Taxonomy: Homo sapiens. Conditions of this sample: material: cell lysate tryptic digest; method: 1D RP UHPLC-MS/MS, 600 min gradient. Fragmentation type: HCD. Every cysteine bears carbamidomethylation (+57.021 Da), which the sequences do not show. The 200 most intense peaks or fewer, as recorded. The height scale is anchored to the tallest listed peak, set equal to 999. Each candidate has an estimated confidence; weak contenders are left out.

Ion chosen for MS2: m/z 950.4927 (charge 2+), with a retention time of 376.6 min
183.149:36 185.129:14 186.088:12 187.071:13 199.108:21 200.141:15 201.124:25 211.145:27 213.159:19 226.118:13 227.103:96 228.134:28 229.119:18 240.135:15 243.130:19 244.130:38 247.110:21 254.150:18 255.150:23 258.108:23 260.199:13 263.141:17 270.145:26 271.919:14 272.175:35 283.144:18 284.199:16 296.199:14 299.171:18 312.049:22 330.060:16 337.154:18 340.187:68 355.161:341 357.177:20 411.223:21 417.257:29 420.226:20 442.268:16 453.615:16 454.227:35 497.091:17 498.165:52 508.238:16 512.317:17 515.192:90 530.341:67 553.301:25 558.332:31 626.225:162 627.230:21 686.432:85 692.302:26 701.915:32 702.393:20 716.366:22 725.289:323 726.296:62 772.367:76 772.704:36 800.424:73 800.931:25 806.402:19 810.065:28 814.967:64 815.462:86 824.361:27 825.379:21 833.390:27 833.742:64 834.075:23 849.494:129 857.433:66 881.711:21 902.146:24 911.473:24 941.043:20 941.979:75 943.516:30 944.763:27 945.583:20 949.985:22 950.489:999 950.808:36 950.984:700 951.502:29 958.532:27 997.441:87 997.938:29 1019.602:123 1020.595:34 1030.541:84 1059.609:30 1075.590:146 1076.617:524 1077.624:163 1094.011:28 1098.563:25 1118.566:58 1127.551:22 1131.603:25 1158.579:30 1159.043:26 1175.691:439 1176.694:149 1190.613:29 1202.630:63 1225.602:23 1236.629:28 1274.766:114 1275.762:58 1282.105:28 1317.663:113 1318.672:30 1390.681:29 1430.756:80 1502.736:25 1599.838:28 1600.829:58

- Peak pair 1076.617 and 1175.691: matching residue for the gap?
  A residue mass of 99.068, that of valine (V), matches the observed gap of 99.074.

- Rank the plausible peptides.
  [Gln->pyro-Glu]-QCPEQVVGGIYGVLNRK, probability 99%

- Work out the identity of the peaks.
  417.257 [y3] | 530.341 [y4] | 686.432 [y6] | 849.494 [y7] | 1019.602 [y9] | 1076.617 [y10] | 1175.691 [y11] | 1274.766 [y12] | 701.915 [y13^2] | 814.967 [y15^2] | 498.165 [b4] | 626.225 [b5] | 725.289 [b6] | 824.361 [b7] | 941.979 [precursor-17^2] | 950.489 [precursor^2] | 199.108 [internal-PE-28] | 200.141 [internal-QV-28] | 213.159 [internal-VL] | 227.103 [internal-PE] | 228.134 [internal-QV] | 258.108 [internal-EQ] | 337.154 [internal-PEQ-18] | 355.161 [internal-PEQ] | 357.177 [internal-EQV] | 454.227 [internal-PEQV] | 515.192 [internal-CPEQ] | 553.301 [internal-PEQVV] | 627.230 [b5 13C] | 726.296 [b6 13C] | 815.462 [y15^2 13C] | 950.984 [precursor^2 13C] | 1077.624 [y10 13C] | 1176.694 [y11 13C] | 1275.762 [y12 13C]